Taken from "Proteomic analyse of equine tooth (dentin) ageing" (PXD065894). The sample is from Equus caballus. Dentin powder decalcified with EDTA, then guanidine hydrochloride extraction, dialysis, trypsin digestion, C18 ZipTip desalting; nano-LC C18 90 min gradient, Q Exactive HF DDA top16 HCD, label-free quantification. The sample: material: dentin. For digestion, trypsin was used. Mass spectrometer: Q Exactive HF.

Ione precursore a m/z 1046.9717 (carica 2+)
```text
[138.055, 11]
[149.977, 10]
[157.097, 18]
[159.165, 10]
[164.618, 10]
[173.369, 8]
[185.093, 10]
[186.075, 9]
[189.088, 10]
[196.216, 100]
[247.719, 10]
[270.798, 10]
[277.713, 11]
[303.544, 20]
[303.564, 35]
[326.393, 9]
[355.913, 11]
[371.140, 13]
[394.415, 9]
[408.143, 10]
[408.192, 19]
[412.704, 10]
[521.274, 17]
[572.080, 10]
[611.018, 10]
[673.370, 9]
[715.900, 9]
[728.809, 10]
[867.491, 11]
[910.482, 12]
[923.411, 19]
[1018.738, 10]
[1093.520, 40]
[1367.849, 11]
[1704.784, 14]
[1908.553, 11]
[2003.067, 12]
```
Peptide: M(ox)GPSPDWNVGLSAEDLC(cam)TK
Match confidence: toss-up, 55%
Not ruled out: MGP(ox)SPDWNVGLSAEDLC(cam)TK (long shot, 35%)
Too few site-determining ions to place the modification firmly.
Organism: Equus caballus
Peaks accounted for, assuming the first: y3 408.192; y4 521.274; y8 923.411; y10 1093.520; y15 1704.784; b4-H2O 371.140